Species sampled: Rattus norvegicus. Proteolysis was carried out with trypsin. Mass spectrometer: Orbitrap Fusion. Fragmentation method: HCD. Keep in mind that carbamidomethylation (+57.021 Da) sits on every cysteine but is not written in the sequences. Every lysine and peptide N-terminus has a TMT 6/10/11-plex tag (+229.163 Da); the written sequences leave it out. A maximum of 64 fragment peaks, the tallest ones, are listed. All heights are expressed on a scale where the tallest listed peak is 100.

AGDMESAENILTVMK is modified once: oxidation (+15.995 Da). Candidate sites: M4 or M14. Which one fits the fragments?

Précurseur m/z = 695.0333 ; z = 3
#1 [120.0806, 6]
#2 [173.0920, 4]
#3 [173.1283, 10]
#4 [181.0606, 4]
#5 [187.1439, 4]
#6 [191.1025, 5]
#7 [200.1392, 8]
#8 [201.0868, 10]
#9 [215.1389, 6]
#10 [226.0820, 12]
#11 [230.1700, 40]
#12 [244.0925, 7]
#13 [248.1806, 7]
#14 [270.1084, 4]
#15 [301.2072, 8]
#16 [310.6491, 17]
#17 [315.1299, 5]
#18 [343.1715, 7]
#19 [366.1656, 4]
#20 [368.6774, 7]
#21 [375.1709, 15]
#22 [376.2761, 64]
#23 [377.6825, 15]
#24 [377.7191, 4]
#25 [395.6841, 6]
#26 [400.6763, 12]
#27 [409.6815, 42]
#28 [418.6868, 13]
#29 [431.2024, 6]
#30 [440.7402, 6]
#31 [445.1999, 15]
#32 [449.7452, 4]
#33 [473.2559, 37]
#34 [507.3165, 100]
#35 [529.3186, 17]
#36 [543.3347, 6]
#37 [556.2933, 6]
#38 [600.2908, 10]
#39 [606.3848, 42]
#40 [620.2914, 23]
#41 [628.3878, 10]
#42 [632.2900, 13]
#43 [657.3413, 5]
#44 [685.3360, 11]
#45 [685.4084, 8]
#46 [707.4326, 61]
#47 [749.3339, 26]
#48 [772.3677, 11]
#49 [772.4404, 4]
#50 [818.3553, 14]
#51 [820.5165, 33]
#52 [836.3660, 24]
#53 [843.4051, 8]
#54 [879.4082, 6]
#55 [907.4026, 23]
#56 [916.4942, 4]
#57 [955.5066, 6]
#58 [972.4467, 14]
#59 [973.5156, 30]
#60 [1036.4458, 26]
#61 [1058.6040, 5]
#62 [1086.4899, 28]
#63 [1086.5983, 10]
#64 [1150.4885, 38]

The site that agrees with y2 at 507.3165, y3 at 606.3848 and y4 at 707.4326 is M4 and not M14. M4 is the site: AGDM(ox)ESAENILTVMK.

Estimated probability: 0.99
Identified fragments: 173.09 (internal AE-CO); 187.14 (internal LT-CO); 201.09 (internal AE); 215.14 (internal LT); 226.08 (internal EN-H2O); 230.17 (intact tag); 244.09 (internal EN); 301.21 (b1); 315.13 (internal AEN); 376.28 (y1); 473.26 (b3); 507.32 (y2); 556.29 (b4-CH4SO); 606.38 (y3); 620.29 (b4); 685.34 (b5-CH4SO); 707.43 (y4); 749.33 (b5); 772.37 (b6-CH4SO); 818.36 (b6-H2O); 820.52 (y5); 836.37 (b6); 843.41 (b7-CH4SO); 879.41 (a7); 907.40 (b7); 972.45 (b8-CH4SO); 1036.45 (b8); 1086.49 (b9-CH4SO); 1150.49 (b9)